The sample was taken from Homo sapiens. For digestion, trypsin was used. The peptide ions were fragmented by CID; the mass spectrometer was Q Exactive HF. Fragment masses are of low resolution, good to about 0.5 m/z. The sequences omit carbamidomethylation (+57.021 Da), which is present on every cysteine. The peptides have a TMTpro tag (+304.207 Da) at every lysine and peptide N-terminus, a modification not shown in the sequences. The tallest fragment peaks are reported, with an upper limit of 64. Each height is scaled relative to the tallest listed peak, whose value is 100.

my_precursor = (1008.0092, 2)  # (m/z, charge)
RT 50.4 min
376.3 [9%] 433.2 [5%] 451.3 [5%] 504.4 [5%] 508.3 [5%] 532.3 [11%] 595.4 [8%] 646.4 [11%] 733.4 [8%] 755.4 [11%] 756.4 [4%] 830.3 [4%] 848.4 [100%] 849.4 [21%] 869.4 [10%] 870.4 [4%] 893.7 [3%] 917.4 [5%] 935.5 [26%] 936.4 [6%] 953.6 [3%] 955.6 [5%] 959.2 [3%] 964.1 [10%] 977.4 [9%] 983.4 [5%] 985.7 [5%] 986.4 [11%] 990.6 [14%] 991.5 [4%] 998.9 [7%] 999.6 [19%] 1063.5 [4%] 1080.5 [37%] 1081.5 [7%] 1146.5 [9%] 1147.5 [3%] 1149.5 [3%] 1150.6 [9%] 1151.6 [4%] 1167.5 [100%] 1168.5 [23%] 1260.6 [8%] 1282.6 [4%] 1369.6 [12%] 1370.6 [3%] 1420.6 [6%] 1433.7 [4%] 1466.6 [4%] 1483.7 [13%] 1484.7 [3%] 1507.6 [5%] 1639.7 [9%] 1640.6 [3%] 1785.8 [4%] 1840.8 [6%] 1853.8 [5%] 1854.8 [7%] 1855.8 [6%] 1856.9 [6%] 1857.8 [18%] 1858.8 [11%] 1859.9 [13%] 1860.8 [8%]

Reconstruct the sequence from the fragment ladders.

A precursor at m/z 1008.0092 with charge 2+ means a neutral mass of 2014.004 Da.

The y series goes from the C-terminus, and its starting value is water plus a proton (19.018):
y1 451.3: +432.3 = K(+304.21)
y2 508.3: +57.0 = G
y3 595.4: +87.1 = S
y4 755.4: +160.0 = C(+57.02)
y5 869.4: +114.0 = N
y6 983.4: +114.0 = N
y7 1080.5: +97.1 = P
y8 1167.5: +87.0 = S
y9 1282.6: +115.1 = D
y10 1369.6: +87.0 = S
y11 1483.7: +114.1 = N
y 1639.7: +156.0 = a gap that may be R, or G + V (this step gives no order)
Taking the last y ion from MH+ leaves 375.3 = A with the terminal +304.21

b series read N-terminus first; origin at a proton (1.007):
b1 376.3: +375.3 = A with the terminal +304.21
b 532.3: +156.0 = a gap that may be R, or G + V (this step gives no order)
b 646.4: +114.1 = N
b 733.4: +87.0 = S
b 848.4: +115.0 = D
b 935.5: +87.1 = S
b 1146.5: +211.0 = a gap that may be N + P (this step gives no order)
b 1260.6: +114.1 = N
b 1420.6: +160.0 = C(+57.02)
b 1507.6: +87.0 = S
Gap between the last b ion and the whole peptide (MH+, less water): 489.4 = a gap that may be G + K(+304.21) (this step gives no order)

Putting the steps together: A[gap 156.0]NSDSPNNCSGK. This is not a full sequence.

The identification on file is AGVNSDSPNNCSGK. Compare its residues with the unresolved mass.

- GV: calculated 156.090, observed 156.0
Whole peptide: calculated 2014.003 Da, measured 2014.004.

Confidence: secure, 99%
Identified fragments: y1 (451.3); y2 (508.3); y3 (595.4); y4 (755.4); y5 (869.4); y6 (983.4); y7 (1080.5); y8 (1167.5); y9 (1282.6); y10 (1369.6); y11 (1483.7); y13 (1639.7); b1 (376.3); b3 (532.3); b4 (646.4); b5 (733.4); b6 (848.4); b7 (935.5); b9 (1146.5); b10 (1260.6); b11 (1420.6); b12 (1507.6); y7-NH3 (1063.5); y8-H2O (1149.5); y8-NH3 (1150.6); y11-NH3 (1466.6); b6-H2O (830.3); b7-H2O (917.4); a3 (504.4); y4 isotope (756.4); b6 isotope (849.4); y5 isotope (870.4); b7 isotope (936.4); y7 isotope (1081.5); b9 isotope (1147.5); y8-NH3 isotope (1151.6); y8 isotope (1168.5); y10 isotope (1370.6); y11 isotope (1484.7); y13 isotope (1640.6)